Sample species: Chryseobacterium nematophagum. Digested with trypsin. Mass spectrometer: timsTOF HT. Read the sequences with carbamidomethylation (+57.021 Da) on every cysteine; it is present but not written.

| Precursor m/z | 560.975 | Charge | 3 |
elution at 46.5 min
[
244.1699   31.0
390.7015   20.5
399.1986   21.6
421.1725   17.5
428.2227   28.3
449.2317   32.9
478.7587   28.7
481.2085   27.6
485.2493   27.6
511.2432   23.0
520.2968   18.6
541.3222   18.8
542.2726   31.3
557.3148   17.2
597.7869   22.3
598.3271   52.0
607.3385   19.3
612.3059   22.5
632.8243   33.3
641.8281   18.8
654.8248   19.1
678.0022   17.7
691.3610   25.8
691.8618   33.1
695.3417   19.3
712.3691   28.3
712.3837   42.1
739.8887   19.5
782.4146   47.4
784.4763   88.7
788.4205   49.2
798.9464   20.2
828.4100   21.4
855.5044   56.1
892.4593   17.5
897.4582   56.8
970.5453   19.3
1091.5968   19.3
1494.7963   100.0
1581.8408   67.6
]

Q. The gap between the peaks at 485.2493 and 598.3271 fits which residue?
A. Difference 113.0778, in line with leucine or isoleucine (L/I) (residue mass 113.0841).

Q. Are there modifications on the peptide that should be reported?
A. Nope.

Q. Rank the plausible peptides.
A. RDVNLNNAWQLIPK [90%]

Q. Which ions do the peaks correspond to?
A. 784.48 is y6, 897.46 is b8, 855.50 is y7, 598.33 is b5, 449.23 is b8++, 542.27 is b9++, 244.17 is y2, 712.37 is b6, 485.25 is b4, 597.79 is b10-NH3++, 695.34 is b6-NH3

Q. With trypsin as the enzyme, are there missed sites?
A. The missed-cleavage count is 1, with no cut after R1.

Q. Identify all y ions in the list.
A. y2, y6 and y7.

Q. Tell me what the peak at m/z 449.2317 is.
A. m/z 449.2317 is identified as b8++, representing the first 8 residues (RDVNLNNA), charge 2+.

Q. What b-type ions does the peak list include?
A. b4, b5, b6, b8 and b9.